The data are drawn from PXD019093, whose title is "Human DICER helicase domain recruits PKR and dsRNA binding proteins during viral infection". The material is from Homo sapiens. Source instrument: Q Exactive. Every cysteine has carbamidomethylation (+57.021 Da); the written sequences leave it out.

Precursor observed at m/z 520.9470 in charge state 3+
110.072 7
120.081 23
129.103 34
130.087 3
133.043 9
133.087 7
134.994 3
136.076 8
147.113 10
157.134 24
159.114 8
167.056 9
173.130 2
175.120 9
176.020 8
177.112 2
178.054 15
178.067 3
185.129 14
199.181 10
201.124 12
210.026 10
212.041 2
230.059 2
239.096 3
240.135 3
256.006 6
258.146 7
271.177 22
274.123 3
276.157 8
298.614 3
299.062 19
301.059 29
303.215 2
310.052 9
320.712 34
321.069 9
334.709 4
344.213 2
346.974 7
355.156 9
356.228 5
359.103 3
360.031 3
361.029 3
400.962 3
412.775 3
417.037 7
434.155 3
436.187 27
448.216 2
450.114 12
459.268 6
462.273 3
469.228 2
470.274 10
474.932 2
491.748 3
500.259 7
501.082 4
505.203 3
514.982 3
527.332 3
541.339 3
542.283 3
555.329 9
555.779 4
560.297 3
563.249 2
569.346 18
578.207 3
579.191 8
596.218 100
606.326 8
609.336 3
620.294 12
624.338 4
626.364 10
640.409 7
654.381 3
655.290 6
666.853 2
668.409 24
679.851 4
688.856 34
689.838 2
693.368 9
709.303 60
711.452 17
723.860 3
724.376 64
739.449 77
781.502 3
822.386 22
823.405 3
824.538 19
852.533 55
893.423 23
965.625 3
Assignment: LAERVVALICCEK
Estimated confidence: high
Other contenders: none
Calculated monoisotopic mass: 1559.8164 Da | Share of listed intensity explained: 63% | Bonds covered: 12 of 12 | Protein: Endoribonuclease Dicer (DICER1, Q9UPY3) | Residues: 689-701 | Species: Homo sapiens
Fragment assignments: {"129.103": "y1-H2O", "130.087": "y1-NH3", "133.043": "C(cam) immonium", "147.113": "y1", "157.134": "a2", "185.129": "b2", "258.146": "y2-H2O", "274.123": "int IC", "276.157": "y2", "298.614": "y4^2", "321.069": "int CC", "334.709": "b6^2", "355.156": "y5^2", "434.155": "int ICC", "436.187": "y3", "450.114": "int CCE", "470.274": "b4", "569.346": "b5", "578.207": "y4-H2O", "579.191": "y4-NH3", "596.218": "y4", "624.338": "y10^2", "640.409": "a6", "668.409": "b6", "679.851": "y11-H2O^2", "688.856": "y11^2", "709.303": "y5", "711.452": "a7", "724.376": "y12^2", "739.449": "b7", "822.386": "y6", "824.538": "a8", "852.533": "b8", "893.423": "y7", "965.625": "b9"}